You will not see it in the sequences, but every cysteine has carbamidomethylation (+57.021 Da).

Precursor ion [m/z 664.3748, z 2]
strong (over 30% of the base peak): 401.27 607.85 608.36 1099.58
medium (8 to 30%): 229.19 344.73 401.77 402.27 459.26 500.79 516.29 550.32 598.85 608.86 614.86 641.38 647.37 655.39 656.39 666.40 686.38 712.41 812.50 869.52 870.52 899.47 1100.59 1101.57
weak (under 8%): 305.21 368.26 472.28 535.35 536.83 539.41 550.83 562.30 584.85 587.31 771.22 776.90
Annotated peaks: 229.19: y2 +PL; 812.50: y8; 869.52: y9 +G; 614.86: y12++ +CKA; 459.26: b4; 516.29: b5 +G; 587.31: b6 +A; 686.38: b7 +V; 472.28: b9++ +EK; 500.79: b10++ +G; 1099.58: b11 +V; 550.32: b11++; 598.85: b12++ +P; 368.26: y4-NH3; 655.39: precursor-H2O++; 1100.59: b11 isotope
Best candidate: VCKAGAVEKGVPL [0.95]
Modifications: only the fixed ones; Chemical formula: C58H102N16O17S; Calculated mass: 1326.7330 Da; Precursor mass error: +1.6 ppm; Matched intensity: 39%; Bonds covered: 9 of 12; Protein match: Alpha-enolase (ENO1, P06733); Protein positions: 118-130; Protein's organism: Homo sapiens; Measured neutral mass: 1326.735 Da; Peptide ends: one end was not made by the enzyme; Order not shown by the fragments: C2-A4, E8-K9

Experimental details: The specimen is from Homo sapiens. Recorded for this sample: material: neural retina; clinical group: healthy (no visual impairment). The protein sample was treated with chymotrypsin for digestion. MS used: timsTOF Pro 2. Low-resolution MS/MS; allow 0.5 m/z on fragment masses.